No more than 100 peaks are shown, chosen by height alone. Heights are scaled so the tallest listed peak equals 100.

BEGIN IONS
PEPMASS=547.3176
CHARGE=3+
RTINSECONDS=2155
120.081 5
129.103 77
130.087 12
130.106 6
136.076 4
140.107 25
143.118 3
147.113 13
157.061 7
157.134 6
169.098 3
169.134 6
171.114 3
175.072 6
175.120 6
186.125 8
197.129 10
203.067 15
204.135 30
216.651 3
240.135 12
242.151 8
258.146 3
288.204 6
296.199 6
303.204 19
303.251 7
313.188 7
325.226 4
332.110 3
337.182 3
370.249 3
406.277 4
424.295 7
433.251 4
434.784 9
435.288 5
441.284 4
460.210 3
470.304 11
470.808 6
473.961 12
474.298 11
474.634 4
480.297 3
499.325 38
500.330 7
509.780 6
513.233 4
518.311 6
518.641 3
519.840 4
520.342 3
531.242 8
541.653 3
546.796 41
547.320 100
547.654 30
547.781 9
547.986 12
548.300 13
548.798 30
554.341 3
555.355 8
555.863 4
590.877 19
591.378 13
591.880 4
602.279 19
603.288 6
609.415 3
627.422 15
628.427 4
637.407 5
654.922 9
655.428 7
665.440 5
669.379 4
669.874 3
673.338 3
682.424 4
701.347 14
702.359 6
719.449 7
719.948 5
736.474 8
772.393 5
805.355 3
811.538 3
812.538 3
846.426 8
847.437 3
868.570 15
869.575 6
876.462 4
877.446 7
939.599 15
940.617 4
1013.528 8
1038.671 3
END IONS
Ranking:
1) SDEKAAVAGK(+56.03)KPVVGK 90%
Mods: propionylation on K10
Formula: C72H126N20O23
Monoisotopic mass: 1638.9305 Da
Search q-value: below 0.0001
Organism: Homo sapiens
Peak labels: 147.113 (y1) | 204.135 (y2) | 303.204 (y3) | 499.325 (y5) | 627.422 (y6) | 811.538 (y7) | 406.277 (y7 2+) | 868.570 (y8) | 434.784 (y8 2+) | 939.599 (y9) | 470.304 (y9 2+) | 1038.671 (y10) | 519.840 (y10 2+) | 555.355 (y11 2+) | 590.877 (y12 2+) | 654.922 (y13 2+) | 719.449 (y14 2+) | 518.311 (y15 3+) | 203.067 (b2) | 332.110 (b3) | 460.210 (b4) | 531.242 (b5) | 602.279 (b6) | 701.347 (b7) | 772.393 (b8) | 1013.528 (b10) | 669.379 (b13 2+) | 129.103 (y1-H2O) | 130.087 (y1-NH3) | 186.125 (y2-H2O) | 513.233 (b5-H2O) | 175.072 (a2) | 541.653 (p-NH3 3+) | 547.320 (p 3+) | 143.118 (int(AV-CO)) | 169.134 (int(PV-CO)) | 171.114 (int(AV)) | 197.129 (int(PV)) | 240.135 (int(EK-H2O)) | 242.151 (int(GK(+56.03))) | 258.146 (int(EK)) | 296.199 (int(PVV)) | 313.188 (int(AGK(+56.03))) | 325.226 (int(KPV)) | 370.249 (int(GK(+56.03)K)) | 424.295 (int(KPVV)) | 441.284 (int(AGK(+56.03)K)) | 130.106 (y1-H2O isotope) | 435.288 (y8 2+ isotope) | 470.808 (y9 2+ isotope) | 500.330 (y5 isotope) | 518.641 (y15 3+ isotope) | 520.342 (y10 2+ isotope) | 547.654 (p 3+ isotope) | 547.986 (p 3+ 2nd isotope) | 591.378 (y12 2+ isotope) | 591.880 (y12 2+ 2nd isotope) | 603.288 (b6 isotope) | 628.427 (y6 isotope) | 655.428 (y13 2+ isotope) | 719.948 (y14 2+ isotope) | 812.538 (y7 isotope) | 869.575 (y8 isotope)

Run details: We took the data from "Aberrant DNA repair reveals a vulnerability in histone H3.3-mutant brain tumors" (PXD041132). The specimen is from Homo sapiens. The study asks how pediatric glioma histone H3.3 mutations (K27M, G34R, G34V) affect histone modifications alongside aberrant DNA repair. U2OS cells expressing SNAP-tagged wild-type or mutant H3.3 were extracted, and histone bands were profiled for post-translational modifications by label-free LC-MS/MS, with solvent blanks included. Protease for the digest: trypsin. Fragment spectra were generated by HCD and measured on Q Exactive HF.